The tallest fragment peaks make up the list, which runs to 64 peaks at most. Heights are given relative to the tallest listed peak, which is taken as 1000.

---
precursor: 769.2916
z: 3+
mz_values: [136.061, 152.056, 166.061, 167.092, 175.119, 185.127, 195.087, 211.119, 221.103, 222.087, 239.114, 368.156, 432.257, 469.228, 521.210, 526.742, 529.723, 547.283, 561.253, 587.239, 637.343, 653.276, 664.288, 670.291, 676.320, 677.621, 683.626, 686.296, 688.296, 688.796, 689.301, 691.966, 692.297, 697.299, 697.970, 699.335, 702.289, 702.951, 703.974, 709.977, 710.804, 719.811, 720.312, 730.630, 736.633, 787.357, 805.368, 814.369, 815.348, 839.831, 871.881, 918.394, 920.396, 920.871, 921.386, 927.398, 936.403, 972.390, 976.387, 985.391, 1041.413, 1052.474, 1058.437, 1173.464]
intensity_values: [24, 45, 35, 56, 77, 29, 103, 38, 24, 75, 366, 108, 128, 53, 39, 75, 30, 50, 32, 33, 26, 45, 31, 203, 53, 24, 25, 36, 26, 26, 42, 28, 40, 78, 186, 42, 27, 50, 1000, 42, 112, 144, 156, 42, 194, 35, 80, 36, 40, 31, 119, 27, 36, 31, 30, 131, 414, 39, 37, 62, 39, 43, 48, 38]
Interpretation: THELRQGDDS(ph)S(ph)DEEDKER (0.99)
Modifications: phosphorylation on S10 and phosphorylation on S11
Molecular formula: C83H134N28O45P2
Share of listed intensity explained: 28%
Backbone bonds with an ion: 11 of 17
Protein's organism: Homo sapiens
Measured neutral mass: 2304.853 Da
Order not fixed by the main ion series: T1-H2, L4-R5, Q6-D8, K16-E17
Fragment matches:
- 239.11: b_2
- 736.63: p-H3PO4 3+
- 432.26: y_3
- 368.16: b_3
- 805.37: y_6
- 175.12: y_1
- 526.74: b_9 2+
- 985.39: y_16-H3PO4 2+
- 469.23: b_8 2+
- 676.32: y_5
- 547.28: y_4
- 1052.47: b_9
- 211.12: a_2
- 920.40: y_7
- 787.36: y_6-H2O
- 561.25: b_10-H3PO4 2+
- 920.87: y_15-H3PO4 2+
- 921.39: y_15-H3PO4 2+ isotope
- 637.34: b_5
- 221.10: b_2-H2O

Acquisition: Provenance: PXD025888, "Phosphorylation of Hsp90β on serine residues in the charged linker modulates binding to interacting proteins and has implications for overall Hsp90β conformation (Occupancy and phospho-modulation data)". Species of origin: Homo sapiens. Instrument of acquisition: Orbitrap Fusion.